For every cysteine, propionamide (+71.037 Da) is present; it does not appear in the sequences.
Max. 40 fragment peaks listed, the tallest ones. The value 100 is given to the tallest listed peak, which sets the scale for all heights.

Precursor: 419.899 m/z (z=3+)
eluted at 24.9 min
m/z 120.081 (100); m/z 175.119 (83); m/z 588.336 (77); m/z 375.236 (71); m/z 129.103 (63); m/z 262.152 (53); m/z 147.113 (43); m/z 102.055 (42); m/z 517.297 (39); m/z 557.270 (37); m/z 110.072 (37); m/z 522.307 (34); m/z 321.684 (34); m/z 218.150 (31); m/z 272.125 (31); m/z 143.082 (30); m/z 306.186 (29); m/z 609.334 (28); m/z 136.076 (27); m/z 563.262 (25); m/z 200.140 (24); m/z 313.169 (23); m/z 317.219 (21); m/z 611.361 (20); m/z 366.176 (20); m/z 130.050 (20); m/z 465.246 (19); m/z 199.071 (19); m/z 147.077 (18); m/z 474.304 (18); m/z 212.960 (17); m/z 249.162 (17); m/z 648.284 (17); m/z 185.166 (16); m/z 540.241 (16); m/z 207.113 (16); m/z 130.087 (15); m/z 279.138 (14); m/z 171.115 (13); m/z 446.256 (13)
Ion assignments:
y1	147.113
y2	218.150
y3	317.219
y4	446.256
y5	517.297
y6	588.336
b5	557.270
b5^2+	279.138
y1-18	129.103
y1-17	130.087
y2-18	200.140
b5-17	540.241
internal AAE	272.125
imm. E	102.055
Proposed peptide: ADKNQIAAEVAK - 99%
Modifications: none | Chemical formula: C53H92N16O19 | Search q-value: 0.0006 | Neutral mass: 1256.675 Da | Residues whose order the peaks leave open: A1-Q5
Likely also present: KESSSESFISR [z=3] - y1 175.119, y2 262.152, y3 375.236, y4 522.307, y5 609.334, b6 648.284

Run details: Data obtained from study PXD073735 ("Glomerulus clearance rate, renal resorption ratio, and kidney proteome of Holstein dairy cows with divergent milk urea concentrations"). The origin of the sample is Bos taurus. Conditions of this sample: strain: German Holstein; material: kidney cortex and medulla; medium: total mixed ration, 15% crude protein. Proteolytic enzyme: trypsin. Instrument: Q Exactive HF.